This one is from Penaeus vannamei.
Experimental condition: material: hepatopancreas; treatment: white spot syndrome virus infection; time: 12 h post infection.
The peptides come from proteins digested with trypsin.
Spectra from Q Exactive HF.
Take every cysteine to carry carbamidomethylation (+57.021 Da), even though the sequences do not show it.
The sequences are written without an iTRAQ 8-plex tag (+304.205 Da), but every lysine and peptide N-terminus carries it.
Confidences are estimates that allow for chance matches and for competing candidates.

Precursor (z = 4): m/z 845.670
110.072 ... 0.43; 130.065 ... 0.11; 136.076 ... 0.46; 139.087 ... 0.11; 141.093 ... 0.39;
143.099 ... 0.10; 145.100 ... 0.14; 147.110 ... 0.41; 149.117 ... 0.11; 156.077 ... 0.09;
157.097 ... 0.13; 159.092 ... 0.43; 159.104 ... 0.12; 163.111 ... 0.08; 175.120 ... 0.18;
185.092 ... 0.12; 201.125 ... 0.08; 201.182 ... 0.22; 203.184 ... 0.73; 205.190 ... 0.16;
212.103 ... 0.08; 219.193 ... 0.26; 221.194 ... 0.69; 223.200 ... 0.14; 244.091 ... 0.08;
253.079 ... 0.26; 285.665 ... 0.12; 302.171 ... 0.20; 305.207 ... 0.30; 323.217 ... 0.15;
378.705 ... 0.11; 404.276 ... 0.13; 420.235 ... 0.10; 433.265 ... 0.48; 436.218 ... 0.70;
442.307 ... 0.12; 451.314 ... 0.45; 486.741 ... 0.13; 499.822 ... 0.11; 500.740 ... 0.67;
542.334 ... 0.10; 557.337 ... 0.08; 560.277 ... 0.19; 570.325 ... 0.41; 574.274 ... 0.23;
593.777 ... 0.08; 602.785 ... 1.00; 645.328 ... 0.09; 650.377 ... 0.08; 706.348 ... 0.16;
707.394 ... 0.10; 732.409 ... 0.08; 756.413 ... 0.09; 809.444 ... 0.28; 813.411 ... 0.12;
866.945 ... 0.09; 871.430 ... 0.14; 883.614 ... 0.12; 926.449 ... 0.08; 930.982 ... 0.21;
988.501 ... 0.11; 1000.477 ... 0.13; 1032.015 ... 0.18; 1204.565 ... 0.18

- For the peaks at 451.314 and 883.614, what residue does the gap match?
  With a residue mass of 432.300, lysine (K) with an iTRAQ 8-plex tag matches the gap of 432.300.

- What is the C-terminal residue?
  Lysine, i.e. K.

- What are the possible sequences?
  1. QHWDEFGISN(+0.98)GADGFNWDDKK, firm, 98%

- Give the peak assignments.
  110.072 → immonium H
159.092 → immonium W
244.091 → internal-N(+0.98)GA
285.665 → b2 2+
378.705 → b3 2+
433.265 → b1
436.218 → b4 2+
442.307 → y2 2+
451.314 → y1
499.822 → y3 2+
500.740 → b5 2+
542.334 → a2
557.337 → y4 2+
570.325 → b2
574.274 → b6 2+
593.777 → b7-H2O 2+
602.785 → b7 2+
650.377 → y5 2+
707.394 → y6 2+
756.413 → b3
809.444 → y8 2+
866.945 → y9 2+
871.430 → b4
883.614 → y2
930.982 → y11 2+
988.501 → y12 2+
1000.477 → b5
1032.015 → y13 2+
1204.565 → b7

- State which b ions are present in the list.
  b1, b2, b3, b4, b5, b6 and b7.

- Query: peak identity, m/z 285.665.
  Peak at m/z 285.665, assigned b2 2+: the first 2 residues (QH), charge 2+.

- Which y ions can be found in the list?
  y1, y2, y3, y4, y5, y6, y8, y9, y11, y12 and y13.

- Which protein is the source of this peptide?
  cellulase (C7M84_008221, A0A3R7MDC4), residues 174 to 194.